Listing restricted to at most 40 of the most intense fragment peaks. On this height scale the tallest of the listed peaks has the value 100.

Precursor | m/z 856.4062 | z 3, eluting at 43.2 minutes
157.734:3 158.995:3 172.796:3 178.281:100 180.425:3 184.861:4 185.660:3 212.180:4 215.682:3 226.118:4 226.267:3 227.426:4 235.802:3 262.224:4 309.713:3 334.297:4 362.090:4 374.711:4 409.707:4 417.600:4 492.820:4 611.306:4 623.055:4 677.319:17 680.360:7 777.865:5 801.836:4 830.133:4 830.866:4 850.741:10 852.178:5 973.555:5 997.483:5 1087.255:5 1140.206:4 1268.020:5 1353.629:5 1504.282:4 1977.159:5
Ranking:
- LGYQTVHAEQSPGGEDFALYQEK	0.60
Measured neutral mass: 2566.197 Da
Matched peaks: 677.32 (y12^2+); 680.36 (y5); 777.87 (b15^2+); 850.74 (precursor-17^3+); 1353.63 (y12)

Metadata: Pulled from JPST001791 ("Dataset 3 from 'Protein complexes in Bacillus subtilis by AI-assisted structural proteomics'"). Organism(s): Bacillus subtilis subsp. subtilis str. 168. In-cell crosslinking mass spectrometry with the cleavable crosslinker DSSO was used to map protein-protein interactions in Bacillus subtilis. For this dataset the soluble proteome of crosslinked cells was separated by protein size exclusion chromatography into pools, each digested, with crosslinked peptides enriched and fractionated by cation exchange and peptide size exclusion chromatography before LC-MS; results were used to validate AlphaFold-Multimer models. Cells crosslinked in suspension with DSSO, lysed; soluble proteome fractionated by protein SEC into pools; tryptic digestion; crosslinked peptides enriched by SCX and separated by peptide SEC; Orbitrap Fusion Lumos or Q Exactive HF LC-MS/MS. The sample: strain: 168; material: cells, soluble proteome; treatment: in-cell crosslinking with DSSO; extract: crosslinked peptides enriched by cation exchange and size exclusion chromatography. Digestion was done with trypsin. The mass spectrometer used for acquisition was Orbitrap Fusion Lumos.